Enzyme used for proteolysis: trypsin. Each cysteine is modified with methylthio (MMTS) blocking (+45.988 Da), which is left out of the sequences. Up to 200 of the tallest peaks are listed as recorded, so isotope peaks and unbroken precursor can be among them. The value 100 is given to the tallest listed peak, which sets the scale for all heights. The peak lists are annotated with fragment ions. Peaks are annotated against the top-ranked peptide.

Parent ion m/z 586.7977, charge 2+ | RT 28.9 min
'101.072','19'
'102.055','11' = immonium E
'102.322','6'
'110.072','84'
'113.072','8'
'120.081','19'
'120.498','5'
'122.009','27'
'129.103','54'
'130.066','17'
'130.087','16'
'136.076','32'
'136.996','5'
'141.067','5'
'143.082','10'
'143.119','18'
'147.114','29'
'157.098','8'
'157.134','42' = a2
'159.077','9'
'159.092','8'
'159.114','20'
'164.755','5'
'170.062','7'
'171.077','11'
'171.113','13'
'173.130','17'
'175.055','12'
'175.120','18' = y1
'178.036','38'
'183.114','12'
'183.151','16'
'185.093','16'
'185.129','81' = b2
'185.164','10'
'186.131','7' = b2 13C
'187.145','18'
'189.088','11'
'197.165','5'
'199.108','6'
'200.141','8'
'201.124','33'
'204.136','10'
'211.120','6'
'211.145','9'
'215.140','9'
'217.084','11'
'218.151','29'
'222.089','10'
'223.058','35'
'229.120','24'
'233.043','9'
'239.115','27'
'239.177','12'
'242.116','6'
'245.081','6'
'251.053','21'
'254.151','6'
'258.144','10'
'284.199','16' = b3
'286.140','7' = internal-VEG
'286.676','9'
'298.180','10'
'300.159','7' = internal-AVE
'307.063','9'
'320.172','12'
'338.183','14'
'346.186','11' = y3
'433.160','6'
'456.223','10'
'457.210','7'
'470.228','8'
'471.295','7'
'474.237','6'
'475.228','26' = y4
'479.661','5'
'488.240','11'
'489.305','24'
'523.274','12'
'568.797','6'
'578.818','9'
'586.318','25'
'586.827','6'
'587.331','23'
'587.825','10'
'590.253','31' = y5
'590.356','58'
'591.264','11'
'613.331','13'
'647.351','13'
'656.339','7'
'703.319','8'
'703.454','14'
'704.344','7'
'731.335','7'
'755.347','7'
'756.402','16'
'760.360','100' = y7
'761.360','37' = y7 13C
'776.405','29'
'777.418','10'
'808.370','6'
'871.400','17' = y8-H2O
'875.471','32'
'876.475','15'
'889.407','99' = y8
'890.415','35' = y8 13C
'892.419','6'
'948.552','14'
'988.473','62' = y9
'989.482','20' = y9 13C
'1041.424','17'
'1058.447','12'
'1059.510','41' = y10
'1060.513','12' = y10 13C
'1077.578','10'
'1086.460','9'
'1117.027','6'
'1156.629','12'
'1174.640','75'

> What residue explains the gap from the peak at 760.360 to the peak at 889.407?
It works out to 129.047, which fits glutamate (E) (residue mass 129.043).

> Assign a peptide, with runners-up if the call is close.
* IAVEGLDENGR [firm]